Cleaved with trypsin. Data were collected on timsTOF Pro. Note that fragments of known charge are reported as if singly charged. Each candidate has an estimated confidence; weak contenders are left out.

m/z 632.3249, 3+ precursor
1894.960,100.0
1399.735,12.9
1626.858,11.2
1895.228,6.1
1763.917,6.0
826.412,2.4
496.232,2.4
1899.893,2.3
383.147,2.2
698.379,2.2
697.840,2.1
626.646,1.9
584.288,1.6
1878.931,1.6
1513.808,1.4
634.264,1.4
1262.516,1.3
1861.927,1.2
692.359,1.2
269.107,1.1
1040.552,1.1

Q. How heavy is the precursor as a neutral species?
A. It is 1893.953 Da, since (m/z − 1.00728) × 3 gives that value.

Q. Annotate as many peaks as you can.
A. 584.288 is y5 | 826.412 is y7 | 1040.552 is y8 | 1399.735 is y11 | 1626.858 is y13 | 1763.917 is y14 | 269.107 is b2 | 383.147 is b3 | 496.232 is b4 | 692.359 is b6 | 626.646 is p-NH3+++ | 1894.960 is p

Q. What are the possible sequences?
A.
1. MHNIPVYK[+86.0368]EITHGNR (prob. 0.90)

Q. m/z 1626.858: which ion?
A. m/z 1626.858 = y13; the last 13 residues (NIPVYKEITHGNR), charge 1+.

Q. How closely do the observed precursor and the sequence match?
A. By calculation the m/z is 632.3246, which means an error of +0.5 ppm.

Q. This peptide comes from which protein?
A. Large ribosomal subunit protein mL49 (Mrpl49, Q9CQ40), residues 91 to 105.